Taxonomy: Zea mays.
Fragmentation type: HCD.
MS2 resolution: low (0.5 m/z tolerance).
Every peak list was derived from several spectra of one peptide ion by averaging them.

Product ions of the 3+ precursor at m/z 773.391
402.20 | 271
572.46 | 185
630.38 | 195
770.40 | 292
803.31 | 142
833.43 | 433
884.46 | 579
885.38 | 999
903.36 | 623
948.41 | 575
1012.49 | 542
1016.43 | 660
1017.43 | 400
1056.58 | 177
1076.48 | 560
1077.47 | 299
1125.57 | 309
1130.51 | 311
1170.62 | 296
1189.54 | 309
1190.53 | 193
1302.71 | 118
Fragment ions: 402.20 y3, 572.46 y5, 833.43 y8, 948.41 y9, 1076.48 y10, 1189.54 y11, 1302.71 y12, 903.36 b8, 1016.43 b9, 885.38 b8-18, 1017.43 b9 iso1, 1077.47 y10 iso1, 1190.53 y11 iso1
Interpretation: HTDPGFFTILLQDGM[Oxidation]GGLQVR 0.90
Intensity explained: 66%